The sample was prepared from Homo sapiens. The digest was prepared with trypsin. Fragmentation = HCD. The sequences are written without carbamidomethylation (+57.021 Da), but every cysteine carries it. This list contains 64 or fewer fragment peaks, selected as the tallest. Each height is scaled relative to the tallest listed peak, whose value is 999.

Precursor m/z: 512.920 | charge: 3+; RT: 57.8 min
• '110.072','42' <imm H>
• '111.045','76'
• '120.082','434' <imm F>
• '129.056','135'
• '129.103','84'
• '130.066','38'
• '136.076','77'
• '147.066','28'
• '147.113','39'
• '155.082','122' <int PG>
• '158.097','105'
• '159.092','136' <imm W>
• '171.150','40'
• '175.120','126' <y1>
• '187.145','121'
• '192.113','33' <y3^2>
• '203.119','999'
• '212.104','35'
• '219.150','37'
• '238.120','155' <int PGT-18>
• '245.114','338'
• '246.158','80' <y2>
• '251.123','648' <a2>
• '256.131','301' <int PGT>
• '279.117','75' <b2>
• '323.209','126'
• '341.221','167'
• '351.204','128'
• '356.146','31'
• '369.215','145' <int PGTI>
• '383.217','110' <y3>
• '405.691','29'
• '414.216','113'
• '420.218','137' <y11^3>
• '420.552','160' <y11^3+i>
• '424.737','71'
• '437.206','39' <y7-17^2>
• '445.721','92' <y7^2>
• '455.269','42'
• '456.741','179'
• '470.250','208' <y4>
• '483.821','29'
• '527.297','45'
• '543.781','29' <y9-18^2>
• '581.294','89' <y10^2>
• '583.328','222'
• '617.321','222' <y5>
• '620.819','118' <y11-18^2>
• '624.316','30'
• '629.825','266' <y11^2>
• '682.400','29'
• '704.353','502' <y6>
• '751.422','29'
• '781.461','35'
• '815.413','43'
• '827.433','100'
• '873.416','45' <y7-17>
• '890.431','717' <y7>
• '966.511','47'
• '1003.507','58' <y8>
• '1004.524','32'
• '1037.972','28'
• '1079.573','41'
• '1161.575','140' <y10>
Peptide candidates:
1. FMPGTIWSFSHAR | 0.90
Modifications: none
Elemental formula: C72H101N19O17S
Calculated mass: 1535.7344 Da
Matched intensity: 58%
Cleavages seen: 10 of 12
Protein match: Non-homologous end joining factor IFFO1 (IFFO1, Q0D2I5)
Residues: 191-203
Protein's organism: Homo sapiens
Precursor neutral mass: 1535.738 Da
Order not shown by the fragments: F1-M2, G4-T5